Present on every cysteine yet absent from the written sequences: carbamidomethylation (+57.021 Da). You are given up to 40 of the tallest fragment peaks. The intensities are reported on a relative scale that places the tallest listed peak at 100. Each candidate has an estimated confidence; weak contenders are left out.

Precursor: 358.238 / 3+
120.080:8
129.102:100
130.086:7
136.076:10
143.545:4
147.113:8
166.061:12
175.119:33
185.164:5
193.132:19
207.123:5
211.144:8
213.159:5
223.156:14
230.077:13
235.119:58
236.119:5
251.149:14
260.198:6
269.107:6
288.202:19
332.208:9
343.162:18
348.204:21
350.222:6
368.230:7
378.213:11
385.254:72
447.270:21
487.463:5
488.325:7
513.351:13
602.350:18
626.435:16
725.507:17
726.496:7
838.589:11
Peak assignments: 175.119 -> y(1) +R, 288.202 -> y(2) +L, 385.254 -> y(3) +P, 193.132 -> y(3)++, 513.351 -> y(4) +K, 626.435 -> y(5) +I, 725.507 -> y(6) +V, 838.589 -> y(7) +L, 488.325 -> y(8)++ +H, 235.119 -> b(2) +PH, 348.204 -> b(3) +L, 447.270 -> b(4) +V, 368.230 -> y(3)-NH3, 207.123 -> a(2), 185.164 -> internal LV-CO, 211.144 -> internal PL, 213.159 -> internal LV, 223.156 -> internal HL-CO, 251.149 -> internal HL
Suggested sequence: PHLVIKPLR
P(correct): 99%
Lower-ranked matches: n/a
PTMs: none | Formula: C51H89N15O10 | Intensity explained: 59% | From protein: Porphobilinogen deaminase (hemC, Q1LJQ4) | Taxon: Cupriavidus metallidurans | Order not shown by the fragments: none

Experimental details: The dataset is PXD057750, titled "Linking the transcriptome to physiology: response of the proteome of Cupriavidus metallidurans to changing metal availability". The sample analysed here came from Cupriavidus metallidurans CH34. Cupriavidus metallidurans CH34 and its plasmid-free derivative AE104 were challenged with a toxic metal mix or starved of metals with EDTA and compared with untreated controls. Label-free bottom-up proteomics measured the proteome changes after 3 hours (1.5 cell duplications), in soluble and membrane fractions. Sample details: medium: Tris-buffered mineral salt medium with sodium gluconate. Cleaved with trypsin. Tandem mass spectra were obtained on Orbitrap Exploris 480 by means of HCD fragmentation.